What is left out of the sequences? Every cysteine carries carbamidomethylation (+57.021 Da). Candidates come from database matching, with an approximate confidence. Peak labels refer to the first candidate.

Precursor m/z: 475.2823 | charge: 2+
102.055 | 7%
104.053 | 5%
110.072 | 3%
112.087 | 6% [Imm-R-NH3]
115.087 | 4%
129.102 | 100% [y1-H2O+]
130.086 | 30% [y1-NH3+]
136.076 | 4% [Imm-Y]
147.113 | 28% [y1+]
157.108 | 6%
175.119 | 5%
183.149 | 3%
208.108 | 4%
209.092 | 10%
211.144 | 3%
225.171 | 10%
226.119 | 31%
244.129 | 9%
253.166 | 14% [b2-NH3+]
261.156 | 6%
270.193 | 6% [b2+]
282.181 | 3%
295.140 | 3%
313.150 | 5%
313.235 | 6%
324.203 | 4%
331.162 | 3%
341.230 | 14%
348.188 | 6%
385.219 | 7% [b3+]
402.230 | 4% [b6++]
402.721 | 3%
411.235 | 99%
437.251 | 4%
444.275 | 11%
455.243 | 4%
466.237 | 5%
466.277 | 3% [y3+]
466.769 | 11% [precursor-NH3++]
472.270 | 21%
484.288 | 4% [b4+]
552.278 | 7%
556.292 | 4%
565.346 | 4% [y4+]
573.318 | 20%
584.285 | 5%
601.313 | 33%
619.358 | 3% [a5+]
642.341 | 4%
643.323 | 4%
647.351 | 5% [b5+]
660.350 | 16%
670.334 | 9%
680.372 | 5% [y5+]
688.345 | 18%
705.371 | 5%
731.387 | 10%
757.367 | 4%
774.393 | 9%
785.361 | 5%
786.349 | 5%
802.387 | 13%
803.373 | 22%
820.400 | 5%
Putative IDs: {"LRDVYRK": "95%"}
Formula: C42H72N14O11; Error: -0.5 ppm; Share of listed intensity explained: 32%; Backbone bonds with an ion: 5 of 6; Source protein: ATP-dependent 6-phosphofructokinase, liver type (Pfkl, P12382); Order not fixed by the main ion series: L1-R2
Probable co-eluting peptide: RLAMESNK (2+, m/z 474.75): y2+ 261.156, b3+ 341.230, y3+ 348.188, b4+ 472.270, b5+ 601.313, b6+ 688.345, b7+ 802.387

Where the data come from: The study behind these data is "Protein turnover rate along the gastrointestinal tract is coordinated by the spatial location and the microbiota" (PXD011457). Sample origin: Mus musculus. Sample conditions: treatment: germ-free. The proteins had been digested by trypsin. The technique used to fragment the peptides was HCD.